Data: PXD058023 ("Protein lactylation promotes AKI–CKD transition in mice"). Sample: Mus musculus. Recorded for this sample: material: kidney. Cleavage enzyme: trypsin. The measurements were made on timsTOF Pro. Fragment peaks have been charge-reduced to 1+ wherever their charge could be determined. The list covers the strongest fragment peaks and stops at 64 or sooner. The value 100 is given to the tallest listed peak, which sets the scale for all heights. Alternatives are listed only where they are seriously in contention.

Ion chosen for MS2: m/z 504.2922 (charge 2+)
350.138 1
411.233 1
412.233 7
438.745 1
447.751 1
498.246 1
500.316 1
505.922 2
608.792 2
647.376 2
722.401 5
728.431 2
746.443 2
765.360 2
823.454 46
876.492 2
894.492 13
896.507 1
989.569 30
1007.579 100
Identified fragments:
412.23,y_6++
438.75,y_7-H2O++
447.75,y_7++
647.38,b_5+
722.40,y_5+
728.43,b_6-H2O+
746.44,b_6+
823.45,y_6+
894.49,y_7+
1007.58,prec+
Top candidate: LATK[+86.0368]FVDK - fairly confident
Molecular formula: C47H78N10O14 | Monoisotopic mass: 1006.5699 Da | Error: -0.0 ppm | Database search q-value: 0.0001 | Protein: Proteasome adapter and scaffold protein ECM29 (Ecpas, Q6PDI5) | Order not shown by the fragments: K4-F5, D7-K8